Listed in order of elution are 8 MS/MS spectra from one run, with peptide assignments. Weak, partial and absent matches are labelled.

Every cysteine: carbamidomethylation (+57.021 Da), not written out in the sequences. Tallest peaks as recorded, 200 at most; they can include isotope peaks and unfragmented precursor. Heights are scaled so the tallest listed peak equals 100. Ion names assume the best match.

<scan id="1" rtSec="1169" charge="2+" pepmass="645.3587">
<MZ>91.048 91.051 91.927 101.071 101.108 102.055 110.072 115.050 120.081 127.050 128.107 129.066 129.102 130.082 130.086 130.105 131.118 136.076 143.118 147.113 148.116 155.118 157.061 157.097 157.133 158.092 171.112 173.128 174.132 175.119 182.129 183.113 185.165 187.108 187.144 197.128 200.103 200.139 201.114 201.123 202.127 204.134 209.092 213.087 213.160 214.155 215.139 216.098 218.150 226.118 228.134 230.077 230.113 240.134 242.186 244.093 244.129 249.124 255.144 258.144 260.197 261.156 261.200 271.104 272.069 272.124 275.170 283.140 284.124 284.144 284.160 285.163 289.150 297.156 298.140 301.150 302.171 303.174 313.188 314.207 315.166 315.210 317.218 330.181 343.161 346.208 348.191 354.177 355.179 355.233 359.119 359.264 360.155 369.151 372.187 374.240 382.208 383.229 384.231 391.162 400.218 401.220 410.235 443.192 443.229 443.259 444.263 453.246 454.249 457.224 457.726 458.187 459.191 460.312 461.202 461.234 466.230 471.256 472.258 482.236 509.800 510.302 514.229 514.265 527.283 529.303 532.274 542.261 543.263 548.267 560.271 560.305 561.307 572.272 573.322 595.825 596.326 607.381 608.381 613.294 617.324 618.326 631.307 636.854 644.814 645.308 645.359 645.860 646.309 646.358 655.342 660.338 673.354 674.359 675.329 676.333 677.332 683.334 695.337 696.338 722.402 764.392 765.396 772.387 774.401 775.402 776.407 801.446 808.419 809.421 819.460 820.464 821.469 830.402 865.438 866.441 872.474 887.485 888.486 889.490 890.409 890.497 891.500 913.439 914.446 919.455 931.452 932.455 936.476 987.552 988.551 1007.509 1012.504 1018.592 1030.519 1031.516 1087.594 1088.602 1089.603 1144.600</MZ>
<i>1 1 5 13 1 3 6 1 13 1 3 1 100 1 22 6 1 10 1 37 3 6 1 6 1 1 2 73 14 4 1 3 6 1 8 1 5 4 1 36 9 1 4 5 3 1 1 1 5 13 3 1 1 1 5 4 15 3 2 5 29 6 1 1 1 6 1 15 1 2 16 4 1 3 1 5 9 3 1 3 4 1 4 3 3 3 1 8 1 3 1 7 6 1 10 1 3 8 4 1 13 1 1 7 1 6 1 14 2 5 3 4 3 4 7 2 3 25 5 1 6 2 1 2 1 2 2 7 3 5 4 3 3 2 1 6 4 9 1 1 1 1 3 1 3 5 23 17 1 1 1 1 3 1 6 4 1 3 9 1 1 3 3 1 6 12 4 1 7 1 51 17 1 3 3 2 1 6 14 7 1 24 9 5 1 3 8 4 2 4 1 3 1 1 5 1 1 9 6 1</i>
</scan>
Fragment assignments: {"147.113": "y1", "218.150": "y2", "317.218": "y3", "560.305": "y5", "675.329": "y6", "774.401": "y7", "887.485": "y8", "1087.594": "y10", "201.123": "b2", "302.171": "b3", "129.102": "y1-H2O", "130.086": "y1-NH3", "200.139": "y2-H2O", "183.113": "b2-H2O", "284.160": "b3-H2O", "383.229": "b4-H2O", "173.128": "a2", "314.207": "TVI internal", "343.161": "NEV internal", "359.119": "DNE internal", "458.187": "VDNE internal", "101.108": "immonium K", "102.055": "immonium E", "130.105": "y1-H2O M+1", "148.116": "y1 M+1", "174.132": "a2 M+1", "202.127": "b2 M+1", "285.163": "b3-H2O M+1", "303.174": "b3 M+1", "315.210": "TVI internal M+1", "384.231": "b4-H2O M+1", "561.307": "y5 M+1", "676.333": "y6 M+1", "677.332": "y6 M+2", "775.402": "y7 M+1", "776.407": "y7 M+2", "888.486": "y8 M+1", "889.490": "y8 M+2", "1088.602": "y10 M+1", "1089.603": "y10 M+2"}
Top candidate: TVTVIVDNEVAK selected as M+2 (confidence 90%)

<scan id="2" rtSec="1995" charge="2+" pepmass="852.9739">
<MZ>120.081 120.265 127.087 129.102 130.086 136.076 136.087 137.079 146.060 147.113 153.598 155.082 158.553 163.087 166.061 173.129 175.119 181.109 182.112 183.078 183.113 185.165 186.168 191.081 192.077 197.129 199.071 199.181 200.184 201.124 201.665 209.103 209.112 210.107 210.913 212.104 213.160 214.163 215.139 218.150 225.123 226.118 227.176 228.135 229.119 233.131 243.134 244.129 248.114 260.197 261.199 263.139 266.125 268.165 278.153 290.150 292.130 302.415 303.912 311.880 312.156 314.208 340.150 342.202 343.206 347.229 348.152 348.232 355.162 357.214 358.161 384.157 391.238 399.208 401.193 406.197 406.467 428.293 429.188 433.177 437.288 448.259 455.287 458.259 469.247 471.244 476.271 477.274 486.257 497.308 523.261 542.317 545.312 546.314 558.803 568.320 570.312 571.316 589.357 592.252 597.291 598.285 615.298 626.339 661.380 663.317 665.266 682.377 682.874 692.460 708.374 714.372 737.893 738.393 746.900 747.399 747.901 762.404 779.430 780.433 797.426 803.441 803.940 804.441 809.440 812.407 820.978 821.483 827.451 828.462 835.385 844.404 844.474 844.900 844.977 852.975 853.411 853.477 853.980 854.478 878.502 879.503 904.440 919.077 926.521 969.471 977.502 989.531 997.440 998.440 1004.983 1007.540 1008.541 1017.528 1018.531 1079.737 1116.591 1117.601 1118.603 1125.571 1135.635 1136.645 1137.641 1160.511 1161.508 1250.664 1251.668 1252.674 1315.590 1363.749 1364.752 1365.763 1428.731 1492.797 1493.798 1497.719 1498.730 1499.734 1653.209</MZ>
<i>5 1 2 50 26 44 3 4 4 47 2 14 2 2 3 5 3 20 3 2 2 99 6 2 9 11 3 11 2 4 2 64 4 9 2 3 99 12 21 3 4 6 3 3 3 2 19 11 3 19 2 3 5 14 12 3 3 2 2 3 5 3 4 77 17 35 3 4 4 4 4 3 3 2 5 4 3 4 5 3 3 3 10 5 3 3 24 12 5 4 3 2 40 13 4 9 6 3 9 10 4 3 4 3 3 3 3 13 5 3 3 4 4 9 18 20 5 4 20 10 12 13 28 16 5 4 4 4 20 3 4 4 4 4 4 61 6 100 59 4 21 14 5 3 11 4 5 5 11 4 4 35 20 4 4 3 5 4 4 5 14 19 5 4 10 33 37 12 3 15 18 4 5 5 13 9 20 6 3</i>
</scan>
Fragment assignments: {"147.113": "y1", "260.197": "y2", "347.229": "y3", "476.271": "y4", "589.357": "y5", "779.430": "y6", "878.502": "y7", "1007.540": "y8", "1135.635": "y9", "568.320": "y9++", "1250.664": "y10", "1363.749": "y11", "682.377": "y11++", "1492.797": "y12", "746.900": "y12++", "803.441": "y13++", "213.160": "b2", "342.202": "b3", "455.287": "b4", "570.312": "b5", "827.451": "b7", "926.521": "b8", "1116.591": "b9", "558.803": "b9++", "129.102": "y1-H2O", "130.086": "y1-NH3", "458.259": "y4-H2O", "762.404": "y6-NH3", "989.531": "y8-H2O", "1118.603": "y9-NH3", "737.893": "y12-H2O++", "809.440": "b7-H2O", "1428.731": "b12-NH3", "714.372": "b12-H2O++", "185.165": "a2", "314.208": "a3", "542.317": "a5", "852.975": "prec++", "173.129": "SI-CO internal", "183.113": "SI-H2O internal", "201.124": "SI internal", "215.139": "LE-CO internal", "225.123": "LE-H2O internal", "229.119": "ID internal", "243.134": "LE internal", "244.129": "DK internal", "290.150": "VW(kyn) internal", "340.150": "EID-H2O internal", "357.214": "IDK internal", "358.161": "EID internal", "471.244": "LEID internal", "486.257": "EIDK internal", "186.168": "a2 M+1", "214.163": "b2 M+1", "261.199": "y2 M+1", "343.206": "b3 M+1", "348.232": "y3 M+1", "477.274": "y4 M+1", "571.316": "b5 M+1", "682.874": "y11++ M+1", "747.399": "y12++ M+1", "747.901": "y12++ M+2", "780.433": "y6 M+1", "853.477": "prec++ M+1", "853.980": "prec++ M+2", "854.478": "prec++ M+3", "879.503": "y7 M+1", "1008.541": "y8 M+1", "1117.601": "b9 M+1", "1136.645": "y9 M+1", "1137.641": "y9 M+2", "1251.668": "y10 M+1", "1252.674": "y10 M+2", "1364.752": "y11 M+1", "1365.763": "y11 M+2"}
Top candidate: VLEIDKEVW(kyn)IESIK (confidence 90%)

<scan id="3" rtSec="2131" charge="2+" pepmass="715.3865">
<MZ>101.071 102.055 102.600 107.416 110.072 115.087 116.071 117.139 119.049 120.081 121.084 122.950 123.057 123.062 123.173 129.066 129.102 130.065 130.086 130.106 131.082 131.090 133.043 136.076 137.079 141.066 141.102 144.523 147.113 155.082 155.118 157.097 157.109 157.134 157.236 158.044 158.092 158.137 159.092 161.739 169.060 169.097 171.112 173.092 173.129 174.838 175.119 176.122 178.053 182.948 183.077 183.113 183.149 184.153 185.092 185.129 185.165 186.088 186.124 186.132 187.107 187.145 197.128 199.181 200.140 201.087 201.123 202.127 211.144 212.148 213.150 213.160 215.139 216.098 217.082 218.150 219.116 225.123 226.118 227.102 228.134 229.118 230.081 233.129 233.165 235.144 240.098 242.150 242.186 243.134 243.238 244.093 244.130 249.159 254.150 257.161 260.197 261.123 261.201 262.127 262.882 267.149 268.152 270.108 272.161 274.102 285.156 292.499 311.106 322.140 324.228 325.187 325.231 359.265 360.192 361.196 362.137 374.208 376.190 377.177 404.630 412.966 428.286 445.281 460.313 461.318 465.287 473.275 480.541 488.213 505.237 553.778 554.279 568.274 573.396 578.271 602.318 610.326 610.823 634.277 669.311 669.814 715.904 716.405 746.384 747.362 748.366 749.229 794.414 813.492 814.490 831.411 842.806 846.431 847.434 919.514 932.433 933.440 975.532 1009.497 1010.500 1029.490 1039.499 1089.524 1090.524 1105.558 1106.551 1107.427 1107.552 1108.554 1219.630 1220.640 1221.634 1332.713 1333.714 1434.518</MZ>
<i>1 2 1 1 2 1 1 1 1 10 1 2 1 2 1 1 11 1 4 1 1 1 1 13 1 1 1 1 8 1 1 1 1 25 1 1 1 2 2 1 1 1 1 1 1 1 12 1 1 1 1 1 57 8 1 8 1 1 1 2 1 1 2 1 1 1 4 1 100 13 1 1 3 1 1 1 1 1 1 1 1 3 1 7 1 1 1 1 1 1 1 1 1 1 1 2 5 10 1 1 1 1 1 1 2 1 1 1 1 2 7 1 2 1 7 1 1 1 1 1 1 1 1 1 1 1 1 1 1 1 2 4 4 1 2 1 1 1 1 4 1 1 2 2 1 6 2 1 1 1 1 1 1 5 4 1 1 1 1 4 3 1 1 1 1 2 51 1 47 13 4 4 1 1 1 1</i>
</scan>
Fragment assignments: {"175.119": "y1", "376.190": "y3", "505.237": "y4", "634.277": "y5", "747.362": "y6", "846.431": "y7", "1009.497": "y8", "1106.551": "y9", "553.778": "y9++", "1219.630": "y10", "610.326": "y10++", "1332.713": "y11", "211.144": "b2", "324.228": "b3", "157.109": "y1-H2O", "158.092": "y1-NH3", "488.213": "y4-NH3", "1089.524": "y9-NH3", "183.149": "a2", "185.165": "VI-CO internal", "213.160": "VI internal", "215.139": "IE-CO internal", "217.082": "Q(deam)S internal", "225.123": "IE-H2O internal", "233.129": "PY-CO internal", "243.134": "IE internal", "261.123": "PY internal", "360.192": "PYV internal", "374.208": "IPY internal", "473.275": "IPYV internal", "602.318": "PYVIE internal", "102.055": "immonium E", "136.076": "immonium Y", "137.079": "immonium Y M+1", "176.122": "y1 M+1", "184.153": "a2 M+1", "212.148": "b2 M+1", "213.150": "b2 M+2", "262.127": "PY internal M+1", "325.231": "b3 M+1", "361.196": "PYV internal M+1", "554.279": "y9++ M+1", "610.823": "y10++ M+1", "748.366": "y6 M+1", "847.434": "y7 M+1", "1010.500": "y8 M+1", "1090.524": "y9-NH3 M+1", "1107.552": "y9 M+1", "1108.554": "y9 M+2", "1220.640": "y10 M+1", "1221.634": "y10 M+2", "1333.714": "y11 M+1"}
Top candidate: PLIPYVIEQ(deam)SNR (confidence 50%); alternatively PLIPYVIEQSN(deam)R (confidence 45%)

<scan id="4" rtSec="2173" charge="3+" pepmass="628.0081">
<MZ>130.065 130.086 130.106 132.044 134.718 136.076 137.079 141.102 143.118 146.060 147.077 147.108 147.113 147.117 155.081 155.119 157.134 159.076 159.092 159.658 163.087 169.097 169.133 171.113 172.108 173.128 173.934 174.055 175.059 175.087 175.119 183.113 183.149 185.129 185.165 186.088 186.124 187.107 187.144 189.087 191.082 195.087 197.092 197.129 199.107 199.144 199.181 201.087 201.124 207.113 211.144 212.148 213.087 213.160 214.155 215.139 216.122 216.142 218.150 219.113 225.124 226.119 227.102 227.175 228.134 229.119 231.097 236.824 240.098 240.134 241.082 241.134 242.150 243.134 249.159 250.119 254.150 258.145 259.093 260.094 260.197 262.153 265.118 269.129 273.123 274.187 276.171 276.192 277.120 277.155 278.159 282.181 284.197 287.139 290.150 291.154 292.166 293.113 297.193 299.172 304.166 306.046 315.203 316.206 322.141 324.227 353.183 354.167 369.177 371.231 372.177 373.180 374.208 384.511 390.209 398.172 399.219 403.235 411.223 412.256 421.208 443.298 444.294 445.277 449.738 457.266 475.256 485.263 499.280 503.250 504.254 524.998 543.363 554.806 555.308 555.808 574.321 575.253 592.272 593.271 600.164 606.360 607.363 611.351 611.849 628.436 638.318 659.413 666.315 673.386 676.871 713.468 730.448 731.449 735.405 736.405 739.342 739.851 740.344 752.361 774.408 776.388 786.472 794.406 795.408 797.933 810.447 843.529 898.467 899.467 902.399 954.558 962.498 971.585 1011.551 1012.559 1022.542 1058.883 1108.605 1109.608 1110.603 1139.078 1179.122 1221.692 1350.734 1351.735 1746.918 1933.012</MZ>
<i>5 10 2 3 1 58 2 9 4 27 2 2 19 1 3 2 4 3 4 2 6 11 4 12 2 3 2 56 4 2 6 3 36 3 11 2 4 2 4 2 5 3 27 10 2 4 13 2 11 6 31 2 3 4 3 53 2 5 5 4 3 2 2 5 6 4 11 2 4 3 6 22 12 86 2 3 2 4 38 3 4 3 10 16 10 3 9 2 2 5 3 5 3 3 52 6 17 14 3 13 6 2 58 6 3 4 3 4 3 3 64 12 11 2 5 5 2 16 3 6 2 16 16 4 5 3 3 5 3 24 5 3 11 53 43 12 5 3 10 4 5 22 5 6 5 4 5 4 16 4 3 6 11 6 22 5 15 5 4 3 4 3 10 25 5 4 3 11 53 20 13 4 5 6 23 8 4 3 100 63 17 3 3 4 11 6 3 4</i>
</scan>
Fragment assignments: {"147.113": "y1", "218.150": "y2", "315.203": "y3", "443.298": "y4", "606.360": "y5", "735.405": "y6", "898.467": "y7", "449.738": "y7++", "1011.551": "y8", "1108.605": "y9", "554.806": "y9++", "1221.692": "y10", "611.351": "y10++", "1350.734": "y11", "290.150": "b2", "403.235": "b3", "774.408": "b6", "130.086": "y1-NH3", "201.124": "y2-NH3", "297.193": "y3-H2O", "262.153": "a2", "324.227": "LPL internal", "354.167": "LEE-H2O internal", "372.177": "LEE internal", "374.208": "PLY internal", "421.208": "EYK internal", "485.263": "LEEL internal", "503.250": "PLYE internal", "666.315": "PLYEY internal", "794.406": "PLYEYK internal", "136.076": "immonium Y", "159.092": "immonium W", "137.079": "immonium Y M+1", "291.154": "b2 M+1", "316.206": "y3 M+1", "373.180": "LEE internal M+1", "504.254": "PLYE internal M+1", "555.308": "y9++ M+1", "555.808": "y9++ M+2", "607.363": "y5 M+1", "611.849": "y10++ M+1", "736.405": "y6 M+1", "795.408": "PLYEYK internal M+1", "899.467": "y7 M+1", "1012.559": "y8 M+1", "1109.608": "y9 M+1", "1110.603": "y9 M+2", "1351.735": "y11 M+1"}
Top candidate: VW(kyn)LEELPLYEYKPAK (confidence 85%)

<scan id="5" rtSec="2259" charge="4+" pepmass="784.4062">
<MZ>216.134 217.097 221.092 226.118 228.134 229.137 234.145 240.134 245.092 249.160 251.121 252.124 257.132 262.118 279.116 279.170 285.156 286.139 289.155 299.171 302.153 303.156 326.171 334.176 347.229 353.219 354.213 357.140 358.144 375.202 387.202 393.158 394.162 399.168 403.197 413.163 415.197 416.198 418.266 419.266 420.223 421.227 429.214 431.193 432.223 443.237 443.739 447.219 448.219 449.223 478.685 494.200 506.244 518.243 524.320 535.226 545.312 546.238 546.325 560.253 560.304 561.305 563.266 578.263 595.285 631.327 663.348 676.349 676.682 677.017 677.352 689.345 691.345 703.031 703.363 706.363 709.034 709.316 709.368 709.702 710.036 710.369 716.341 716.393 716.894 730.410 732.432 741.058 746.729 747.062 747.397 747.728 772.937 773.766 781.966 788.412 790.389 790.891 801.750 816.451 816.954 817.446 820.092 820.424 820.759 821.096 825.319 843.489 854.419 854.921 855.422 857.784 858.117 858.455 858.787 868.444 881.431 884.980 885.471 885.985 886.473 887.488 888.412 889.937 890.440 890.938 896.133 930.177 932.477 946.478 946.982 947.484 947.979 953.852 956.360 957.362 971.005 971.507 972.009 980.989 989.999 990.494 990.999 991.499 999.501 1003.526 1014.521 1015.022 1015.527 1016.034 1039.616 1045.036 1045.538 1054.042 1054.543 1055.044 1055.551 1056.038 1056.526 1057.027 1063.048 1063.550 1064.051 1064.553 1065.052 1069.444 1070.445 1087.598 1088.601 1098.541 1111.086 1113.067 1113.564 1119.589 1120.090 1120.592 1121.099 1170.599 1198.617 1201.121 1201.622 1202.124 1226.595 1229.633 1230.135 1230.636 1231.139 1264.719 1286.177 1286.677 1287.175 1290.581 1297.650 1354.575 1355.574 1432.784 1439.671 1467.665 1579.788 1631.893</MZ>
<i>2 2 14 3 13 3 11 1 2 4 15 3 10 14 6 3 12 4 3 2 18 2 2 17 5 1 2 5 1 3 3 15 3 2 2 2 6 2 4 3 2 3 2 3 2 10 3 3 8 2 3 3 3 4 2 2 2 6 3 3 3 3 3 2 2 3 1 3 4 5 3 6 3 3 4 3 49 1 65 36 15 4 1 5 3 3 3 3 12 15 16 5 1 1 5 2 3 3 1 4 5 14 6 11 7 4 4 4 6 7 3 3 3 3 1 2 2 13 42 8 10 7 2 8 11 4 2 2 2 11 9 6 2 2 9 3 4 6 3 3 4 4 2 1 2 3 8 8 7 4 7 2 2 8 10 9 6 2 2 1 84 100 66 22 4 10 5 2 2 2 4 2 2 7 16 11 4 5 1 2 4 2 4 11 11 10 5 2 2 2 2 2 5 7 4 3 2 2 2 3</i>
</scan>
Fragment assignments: {"234.145": "y2", "347.229": "y3", "418.266": "y4", "546.325": "y5", "1087.598": "y10", "716.393": "y13++", "772.937": "y14++", "1631.893": "y15", "816.451": "y15++", "884.980": "y16++", "971.005": "y18++", "1014.521": "y19++", "1063.048": "y20++", "709.034": "y20+++", "1119.589": "y21++", "746.729": "y21+++", "1201.121": "y22++", "1229.633": "y23++", "820.092": "y23+++", "1286.177": "y24++", "857.784": "y24+++", "302.153": "b3", "563.266": "b5", "676.349": "b6", "216.134": "y2-H2O", "843.489": "y8-H2O", "1054.042": "y20-H2O++", "1111.086": "y21-NH3++", "546.238": "b5-NH3", "716.341": "b7-NH3", "285.156": "NLG internal", "334.176": "LGY internal", "357.140": "PSGD internal", "375.202": "FNL internal", "393.158": "MFN internal", "432.223": "FNLG internal", "448.219": "NLGY internal", "494.200": "PSGDH internal", "506.244": "MFNL internal", "303.156": "b3 M+1", "358.144": "PSGD internal M+1", "394.162": "MFN internal M+1", "449.223": "NLGY internal M+1", "677.352": "b6 M+1", "709.368": "y20+++ M+1", "709.702": "y20+++ M+2", "710.036": "y20+++ M+3", "716.894": "y13++ M+1", "747.062": "y21+++ M+1", "747.397": "y21+++ M+2", "747.728": "y21+++ M+3", "816.954": "y15++ M+1", "820.424": "y23+++ M+1", "820.759": "y23+++ M+2", "821.096": "y23+++ M+3", "858.117": "y24+++ M+1", "858.455": "y24+++ M+2", "858.787": "y24+++ M+3", "971.507": "y18++ M+1", "972.009": "y18++ M+2", "1015.022": "y19++ M+1", "1015.527": "y19++ M+2", "1016.034": "y19++ M+3", "1054.543": "y20-H2O++ M+1", "1055.044": "y20-H2O++ M+2", "1055.551": "y20-H2O++ M+3", "1063.550": "y20++ M+1", "1064.051": "y20++ M+2", "1064.553": "y20++ M+3", "1088.601": "y10 M+1", "1120.090": "y21++ M+1", "1120.592": "y21++ M+2", "1121.099": "y21++ M+3", "1201.622": "y22++ M+1", "1202.124": "y22++ M+2", "1230.135": "y23++ M+1", "1230.636": "y23++ M+2", "1231.139": "y23++ M+3", "1286.677": "y24++ M+1", "1287.175": "y24++ M+2"}
Top candidate: AVMFNLGYLPSGDHSISTRPETTIQALSK selected as M+1 (confidence 99%)

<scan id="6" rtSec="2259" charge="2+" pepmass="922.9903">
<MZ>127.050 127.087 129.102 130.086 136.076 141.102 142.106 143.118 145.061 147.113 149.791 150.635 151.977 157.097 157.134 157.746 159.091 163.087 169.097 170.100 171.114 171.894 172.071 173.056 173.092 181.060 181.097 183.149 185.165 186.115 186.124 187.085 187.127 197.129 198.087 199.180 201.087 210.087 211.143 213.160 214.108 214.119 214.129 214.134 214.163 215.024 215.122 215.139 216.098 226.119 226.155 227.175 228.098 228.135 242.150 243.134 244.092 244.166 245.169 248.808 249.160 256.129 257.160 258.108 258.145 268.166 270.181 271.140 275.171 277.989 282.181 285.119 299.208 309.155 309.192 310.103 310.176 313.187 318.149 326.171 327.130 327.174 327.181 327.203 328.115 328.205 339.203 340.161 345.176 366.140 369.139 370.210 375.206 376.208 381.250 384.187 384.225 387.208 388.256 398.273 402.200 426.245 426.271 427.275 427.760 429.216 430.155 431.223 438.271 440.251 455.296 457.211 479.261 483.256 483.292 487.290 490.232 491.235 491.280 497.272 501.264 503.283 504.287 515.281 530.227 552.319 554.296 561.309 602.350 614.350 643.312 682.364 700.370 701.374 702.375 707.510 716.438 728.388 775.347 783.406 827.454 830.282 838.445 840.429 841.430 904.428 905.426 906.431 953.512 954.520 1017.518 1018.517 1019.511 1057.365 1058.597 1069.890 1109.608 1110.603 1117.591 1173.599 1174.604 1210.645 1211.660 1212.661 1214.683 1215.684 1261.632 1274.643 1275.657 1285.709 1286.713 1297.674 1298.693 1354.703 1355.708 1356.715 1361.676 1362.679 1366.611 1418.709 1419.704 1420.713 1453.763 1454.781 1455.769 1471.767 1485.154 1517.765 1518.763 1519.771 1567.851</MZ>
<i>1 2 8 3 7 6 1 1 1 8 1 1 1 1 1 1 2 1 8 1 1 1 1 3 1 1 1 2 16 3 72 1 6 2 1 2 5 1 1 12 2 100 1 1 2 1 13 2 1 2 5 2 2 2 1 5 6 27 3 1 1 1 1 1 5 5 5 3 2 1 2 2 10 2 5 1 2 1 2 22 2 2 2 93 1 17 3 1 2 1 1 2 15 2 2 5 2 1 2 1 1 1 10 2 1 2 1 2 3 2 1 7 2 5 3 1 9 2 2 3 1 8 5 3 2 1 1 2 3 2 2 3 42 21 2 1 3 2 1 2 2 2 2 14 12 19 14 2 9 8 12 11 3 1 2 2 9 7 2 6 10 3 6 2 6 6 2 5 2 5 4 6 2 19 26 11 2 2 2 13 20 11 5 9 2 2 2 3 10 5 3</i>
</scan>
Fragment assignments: {"147.113": "y1", "244.166": "y2", "375.206": "y3", "490.232": "y4", "700.370": "y6", "904.428": "y8", "1017.518": "y9", "1173.599": "y11", "1274.643": "y12", "1361.676": "y13", "1418.709": "y14", "1517.765": "y15", "214.119": "b2", "327.203": "b3", "426.271": "b4", "483.292": "b5", "728.388": "b8", "827.454": "b9", "129.102": "y1-H2O", "130.086": "y1-NH3", "226.155": "y2-H2O", "682.364": "y6-H2O", "783.406": "y7-CH4SO", "840.429": "y8-CH4SO", "953.512": "y9-CH4SO", "1109.608": "y11-CH4SO", "1210.645": "y12-CH4SO", "1297.674": "y13-CH4SO", "1354.703": "y14-CH4SO", "1453.763": "y15-CH4SO", "309.192": "b3-H2O", "310.176": "b3-NH3", "552.319": "b6-H2O", "186.124": "a2", "299.208": "a3", "398.273": "a4", "455.296": "a5", "127.050": "GS-H2O internal", "143.118": "IG-CO internal", "145.061": "GS internal", "157.097": "VG internal", "171.114": "IG internal", "183.149": "PL-CO internal", "185.165": "VL-CO internal", "211.143": "PL internal", "213.160": "VL internal", "258.145": "TGV internal", "270.181": "LVG internal", "318.149": "IGM(ox) internal", "326.171": "PLD internal", "345.176": "VGST internal", "457.211": "PLDM internal", "187.127": "a2 M+1", "245.169": "y2 M+1", "327.174": "PLD internal M+1", "328.205": "b3 M+1", "376.208": "y3 M+1", "427.275": "b4 M+1", "491.235": "y4 M+1", "701.374": "y6 M+1", "702.375": "y6 M+2", "841.430": "y8-CH4SO M+1", "905.426": "y8 M+1", "906.431": "y8 M+2", "954.520": "y9-CH4SO M+1", "1018.517": "y9 M+1", "1019.511": "y9 M+2", "1110.603": "y11-CH4SO M+1", "1174.604": "y11 M+1", "1275.657": "y12 M+1", "1355.708": "y14-CH4SO M+1", "1356.715": "y14-CH4SO M+2", "1362.679": "y13 M+1", "1419.704": "y14 M+1", "1420.713": "y14 M+2", "1518.763": "y15 M+1", "1519.771": "y15 M+2"}
Top candidate: NVLVGSTGVIGM(ox)PLDMPK selected as M+1 (confidence 99%)

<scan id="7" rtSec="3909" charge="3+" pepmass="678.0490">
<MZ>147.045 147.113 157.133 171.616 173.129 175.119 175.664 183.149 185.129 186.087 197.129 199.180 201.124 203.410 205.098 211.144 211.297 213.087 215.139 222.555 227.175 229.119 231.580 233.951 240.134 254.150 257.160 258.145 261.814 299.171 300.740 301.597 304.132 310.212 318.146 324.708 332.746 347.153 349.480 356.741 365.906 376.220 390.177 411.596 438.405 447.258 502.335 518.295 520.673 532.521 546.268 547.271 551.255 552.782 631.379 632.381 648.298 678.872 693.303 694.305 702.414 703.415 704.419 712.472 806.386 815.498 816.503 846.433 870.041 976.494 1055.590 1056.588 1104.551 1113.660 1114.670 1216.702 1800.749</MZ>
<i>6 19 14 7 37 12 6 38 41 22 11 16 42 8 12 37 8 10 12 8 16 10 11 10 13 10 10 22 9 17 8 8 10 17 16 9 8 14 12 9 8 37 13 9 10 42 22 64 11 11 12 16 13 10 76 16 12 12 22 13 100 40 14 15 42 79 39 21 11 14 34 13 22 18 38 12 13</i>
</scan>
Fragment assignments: {"147.113": "y1", "376.220": "y3", "447.258": "y4", "518.295": "y5", "631.379": "y6", "702.414": "y7", "815.498": "y8", "1113.660": "y11", "205.098": "b2", "390.177": "b4", "546.268": "b6", "693.303": "b7", "806.386": "b8", "976.494": "b10", "1104.551": "b11", "257.160": "y2-H2O", "258.145": "y2-NH3", "157.133": "LA-CO internal", "185.129": "LA internal", "186.087": "GQ internal", "199.180": "LL-CO internal", "227.175": "LL internal", "299.171": "LGQ internal", "304.132": "GVM(ox) internal", "632.381": "y6 M+1", "694.305": "b7 M+1", "703.415": "y7 M+1", "704.419": "y7 M+2", "816.503": "y8 M+1"}
Top candidate: FGGQGVM(ox)LLGQILALAATQK (confidence 99%)

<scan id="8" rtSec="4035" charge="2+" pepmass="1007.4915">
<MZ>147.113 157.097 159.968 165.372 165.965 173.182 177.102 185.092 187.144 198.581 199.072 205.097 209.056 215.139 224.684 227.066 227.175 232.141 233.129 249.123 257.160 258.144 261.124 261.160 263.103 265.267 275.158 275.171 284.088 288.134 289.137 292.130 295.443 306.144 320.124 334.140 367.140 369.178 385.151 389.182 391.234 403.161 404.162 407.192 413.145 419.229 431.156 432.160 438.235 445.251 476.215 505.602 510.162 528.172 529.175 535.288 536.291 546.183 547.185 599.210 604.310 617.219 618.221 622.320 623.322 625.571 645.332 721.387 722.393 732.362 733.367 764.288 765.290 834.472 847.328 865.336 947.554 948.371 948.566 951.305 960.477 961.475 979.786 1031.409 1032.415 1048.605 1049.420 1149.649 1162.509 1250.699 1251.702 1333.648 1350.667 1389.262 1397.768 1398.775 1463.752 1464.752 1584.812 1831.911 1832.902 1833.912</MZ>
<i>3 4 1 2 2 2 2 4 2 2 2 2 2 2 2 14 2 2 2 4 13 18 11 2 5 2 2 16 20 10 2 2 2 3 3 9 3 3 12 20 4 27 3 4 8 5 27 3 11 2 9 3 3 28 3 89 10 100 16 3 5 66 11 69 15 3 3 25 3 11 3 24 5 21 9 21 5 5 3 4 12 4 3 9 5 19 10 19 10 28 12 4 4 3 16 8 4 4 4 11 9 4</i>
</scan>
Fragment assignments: {"147.113": "y1", "275.171": "y2", "438.235": "y3", "535.288": "y4", "622.320": "y5", "721.387": "y6", "834.472": "y7", "947.554": "y8", "1048.605": "y9", "1149.649": "y10", "1250.699": "y11", "1397.768": "y12", "227.066": "b2", "284.088": "b3", "431.156": "b4", "546.183": "b5", "617.219": "b6", "764.288": "b7", "865.336": "b8", "257.160": "y2-H2O", "258.144": "y2-NH3", "604.310": "y5-H2O", "209.056": "b2-H2O", "413.145": "b4-H2O", "528.172": "b5-H2O", "599.210": "b6-H2O", "847.328": "b8-H2O", "948.371": "b9-H2O", "1049.420": "b10-H2O", "1162.509": "b11-H2O", "199.072": "a2", "403.161": "a4", "157.097": "SP-CO internal", "177.102": "GF-CO internal", "185.092": "SP internal", "187.144": "TL-CO internal", "205.097": "GF internal", "215.139": "TL internal", "227.175": "LL internal", "233.129": "PY-CO internal", "249.123": "FT internal", "261.124": "PY internal", "263.103": "FD internal", "292.130": "YQ internal", "320.124": "GFD internal", "334.140": "FDA internal", "389.182": "PYQ internal", "476.215": "SPYQ internal", "404.162": "a4 M+1", "432.160": "b4 M+1", "529.175": "b5-H2O M+1", "536.291": "y4 M+1", "547.185": "b5 M+1", "618.221": "b6 M+1", "623.322": "y5 M+1", "722.393": "y6 M+1", "765.290": "b7 M+1", "1251.702": "y11 M+1", "1398.775": "y12 M+1"}
Top candidate: EN(-nh3)GFDAFTTTLLVSPYQK (confidence 75%)

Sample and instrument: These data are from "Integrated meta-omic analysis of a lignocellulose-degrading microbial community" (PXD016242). Experimental condition: organism: SEM1b microbial consortium (Ruminiclostridium thermocellum, Coprothermobacter proteolyticus, Methanothermobacter thermautotrophicus and others); material: cells from culture; medium: spruce cellulose medium; time: 13 h. Digest: trypsin. Which instrument and fragmentation? Q Exactive and HCD.